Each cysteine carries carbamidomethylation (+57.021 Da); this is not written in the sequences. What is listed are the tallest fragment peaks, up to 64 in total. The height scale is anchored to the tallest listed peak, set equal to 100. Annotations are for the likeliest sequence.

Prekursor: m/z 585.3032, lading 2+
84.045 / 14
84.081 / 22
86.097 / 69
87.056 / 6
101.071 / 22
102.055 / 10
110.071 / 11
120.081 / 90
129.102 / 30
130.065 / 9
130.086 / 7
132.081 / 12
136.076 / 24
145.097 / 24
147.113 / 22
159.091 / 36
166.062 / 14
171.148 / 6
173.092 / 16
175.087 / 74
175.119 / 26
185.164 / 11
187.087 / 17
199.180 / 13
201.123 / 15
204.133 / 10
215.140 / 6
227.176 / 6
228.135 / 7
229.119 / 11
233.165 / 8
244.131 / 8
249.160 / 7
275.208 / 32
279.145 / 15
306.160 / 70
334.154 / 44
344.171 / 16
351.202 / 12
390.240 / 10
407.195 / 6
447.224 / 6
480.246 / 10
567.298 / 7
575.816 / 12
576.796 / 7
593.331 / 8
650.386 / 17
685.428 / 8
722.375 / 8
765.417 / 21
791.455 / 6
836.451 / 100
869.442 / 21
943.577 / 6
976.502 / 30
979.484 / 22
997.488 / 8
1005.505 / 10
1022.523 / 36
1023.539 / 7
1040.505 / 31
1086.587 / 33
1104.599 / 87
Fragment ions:
  147.113 y1
  275.208 y2
  390.240 y3
  650.386 y5
  765.417 y6
  836.451 y7
  1022.523 y8
  334.154 b2
  129.102 y1-H2O
  130.086 y1-NH3
  1005.505 y8-NH3
  306.160 a2
  576.796 precursor-NH3(2+)
  201.123 int(ID-CO)
  229.119 int(ID)
  244.131 int(DK)
  447.224 int(ADFI)
  84.081 imm. K-NH3
  86.097 imm. L/I
  120.081 imm. F
  159.091 imm. W
Call: FWADFIDKK (99%)
PTMs: none
Formula: C58H80N12O14
Calculated mass: 1168.5917 Da
Precursor error: +0.1 ppm
Cleavages seen: 7 of 8
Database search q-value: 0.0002

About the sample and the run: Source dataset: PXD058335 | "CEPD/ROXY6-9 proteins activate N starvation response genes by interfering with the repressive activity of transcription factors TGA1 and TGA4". Sample origin: Arabidopsis thaliana. Sample details: strain: Col-0; material: root; treatment: biotin 150 µM, 1 h; extract: streptavidin pull-down of biotinylated proteins. Protein cleavage by trypsin. The instrument was Q Exactive HF. Fragments with a clear isotope pattern were recalculated as singly charged ions.